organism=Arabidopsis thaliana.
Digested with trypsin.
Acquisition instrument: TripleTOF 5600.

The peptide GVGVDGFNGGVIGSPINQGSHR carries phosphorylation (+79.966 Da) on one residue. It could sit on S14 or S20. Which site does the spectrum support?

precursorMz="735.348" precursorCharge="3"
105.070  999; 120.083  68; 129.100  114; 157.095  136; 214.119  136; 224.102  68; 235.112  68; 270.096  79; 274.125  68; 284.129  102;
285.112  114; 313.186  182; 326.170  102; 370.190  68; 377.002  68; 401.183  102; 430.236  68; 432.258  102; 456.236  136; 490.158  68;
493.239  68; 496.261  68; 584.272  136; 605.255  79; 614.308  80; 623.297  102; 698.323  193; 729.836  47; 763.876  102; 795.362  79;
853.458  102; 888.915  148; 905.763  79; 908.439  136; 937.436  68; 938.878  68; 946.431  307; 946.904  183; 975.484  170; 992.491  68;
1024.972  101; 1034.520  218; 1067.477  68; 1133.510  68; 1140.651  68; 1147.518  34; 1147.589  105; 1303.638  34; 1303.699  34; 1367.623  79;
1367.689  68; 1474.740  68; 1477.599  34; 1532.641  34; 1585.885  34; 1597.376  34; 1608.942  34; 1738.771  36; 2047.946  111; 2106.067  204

S14 carries the modification: GVGVDGFNGGVIGS[Phospho]PINQGSHR. Compatible with y4 at 456.236 and y6 at 698.323: S14. Not compatible: S20.

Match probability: 98%
Labelled peaks: 456.24 is y4; 698.32 is y6; 623.30 is y11²⁺; 729.84 is y14²⁺; 888.92 is y17²⁺; 946.43 is y18²⁺; 2047.95 is y20; 157.10 is b2; 214.12 is b3; 313.19 is b4; 1034.52 is y10-H3PO4; 1147.59 is y11-H3PO4; 1303.70 is y13-H3PO4; 1474.74 is y15-H3PO4; 937.44 is y18-H2O²⁺; 975.48 is y20-H3PO4²⁺; 129.10 is a2; 120.08 is imm. F